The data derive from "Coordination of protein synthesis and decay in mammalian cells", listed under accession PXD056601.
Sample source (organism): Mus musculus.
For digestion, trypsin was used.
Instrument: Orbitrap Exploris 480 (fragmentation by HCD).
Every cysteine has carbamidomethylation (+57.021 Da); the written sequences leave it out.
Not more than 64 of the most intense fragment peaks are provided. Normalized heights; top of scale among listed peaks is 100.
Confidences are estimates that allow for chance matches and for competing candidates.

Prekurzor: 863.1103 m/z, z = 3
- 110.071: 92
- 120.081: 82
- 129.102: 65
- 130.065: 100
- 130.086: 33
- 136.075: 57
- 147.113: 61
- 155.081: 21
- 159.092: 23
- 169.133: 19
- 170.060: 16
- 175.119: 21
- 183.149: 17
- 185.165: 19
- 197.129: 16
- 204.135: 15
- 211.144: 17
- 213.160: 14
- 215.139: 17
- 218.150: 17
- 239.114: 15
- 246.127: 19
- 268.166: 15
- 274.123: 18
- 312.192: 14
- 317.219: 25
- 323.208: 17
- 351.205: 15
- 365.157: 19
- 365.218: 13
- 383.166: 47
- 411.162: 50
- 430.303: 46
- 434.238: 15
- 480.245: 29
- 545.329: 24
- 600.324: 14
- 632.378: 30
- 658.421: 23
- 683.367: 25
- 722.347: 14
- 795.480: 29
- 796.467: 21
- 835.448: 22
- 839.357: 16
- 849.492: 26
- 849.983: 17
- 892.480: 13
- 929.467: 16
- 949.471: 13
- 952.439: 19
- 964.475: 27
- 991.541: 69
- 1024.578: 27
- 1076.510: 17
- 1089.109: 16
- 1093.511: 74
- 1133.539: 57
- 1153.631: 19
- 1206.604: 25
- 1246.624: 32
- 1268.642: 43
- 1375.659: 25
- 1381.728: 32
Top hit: GDTHPLTLEEILDETQHLDIGLK
P(correct): 0.99
Calculated mass: 2586.3177 Da; Bonds covered: 14 of 22; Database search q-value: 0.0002; Stretches of unproven order: G1-H4, P5-T7, L8-E9, T15-Q16, G21-L22
Peak assignments:
110.071	imm(H)
129.102	y(1)-18
130.086	y(1)-17
147.113	y(1)
312.192	internal-PLT
317.219	y(3)
383.166	a(4)
411.162	b(4)
430.303	y(4)
545.329	y(5)
658.421	y(6)
722.347	b(7)
795.480	y(7)
964.475	b(9)
1024.578	y(9)
1093.511	b(10)
1153.631	y(10)
1206.604	b(11)
1268.642	y(11)
1381.728	y(12)